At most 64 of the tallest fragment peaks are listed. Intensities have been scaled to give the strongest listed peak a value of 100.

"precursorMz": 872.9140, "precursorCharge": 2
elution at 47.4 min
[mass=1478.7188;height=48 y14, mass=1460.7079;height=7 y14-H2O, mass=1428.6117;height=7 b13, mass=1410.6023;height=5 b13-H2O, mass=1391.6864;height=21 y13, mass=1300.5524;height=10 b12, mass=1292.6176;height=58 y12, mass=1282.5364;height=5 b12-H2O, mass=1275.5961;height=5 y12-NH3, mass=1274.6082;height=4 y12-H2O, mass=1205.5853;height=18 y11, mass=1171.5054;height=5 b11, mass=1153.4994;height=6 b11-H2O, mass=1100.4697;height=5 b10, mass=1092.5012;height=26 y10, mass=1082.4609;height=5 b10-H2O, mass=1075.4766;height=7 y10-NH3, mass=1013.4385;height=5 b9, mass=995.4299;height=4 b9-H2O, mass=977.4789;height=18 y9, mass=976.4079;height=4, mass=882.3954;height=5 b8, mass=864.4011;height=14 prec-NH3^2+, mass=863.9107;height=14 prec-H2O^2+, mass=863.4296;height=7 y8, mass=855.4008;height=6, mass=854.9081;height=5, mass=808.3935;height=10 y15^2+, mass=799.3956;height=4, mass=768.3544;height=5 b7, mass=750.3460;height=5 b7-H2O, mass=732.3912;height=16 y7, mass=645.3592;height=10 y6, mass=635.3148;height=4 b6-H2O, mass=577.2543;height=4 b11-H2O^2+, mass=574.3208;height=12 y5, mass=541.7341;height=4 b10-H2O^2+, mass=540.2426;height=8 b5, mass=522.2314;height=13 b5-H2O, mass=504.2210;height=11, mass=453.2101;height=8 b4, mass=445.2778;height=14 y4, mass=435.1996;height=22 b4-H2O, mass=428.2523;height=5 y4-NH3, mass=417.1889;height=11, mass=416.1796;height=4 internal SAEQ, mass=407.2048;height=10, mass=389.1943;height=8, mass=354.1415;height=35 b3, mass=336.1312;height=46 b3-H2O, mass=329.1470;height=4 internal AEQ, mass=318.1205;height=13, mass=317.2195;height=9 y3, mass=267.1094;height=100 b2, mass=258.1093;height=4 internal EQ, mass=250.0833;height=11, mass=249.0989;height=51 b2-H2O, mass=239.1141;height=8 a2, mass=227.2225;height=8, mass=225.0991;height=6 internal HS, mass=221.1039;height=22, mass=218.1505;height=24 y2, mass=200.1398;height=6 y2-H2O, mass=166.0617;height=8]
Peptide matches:
#1 EHSVSLDNMSAEQVAK: very strong, 99%
Mods: none | Molecular formula: C71H117N21O28S | Backbone bonds with an ion: 14 of 15 | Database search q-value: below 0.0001 | Source protein: NADH dehydrogenase [ubiquinone] 1 alpha subcomplex subunit 2 (ndufa2, Q4VBI5) | Observed mass: 1743.813 Da

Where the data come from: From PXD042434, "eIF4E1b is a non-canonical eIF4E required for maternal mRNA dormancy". The specimen is from Danio rerio. Cleaved with trypsin. Acquired with HCD fragmentation.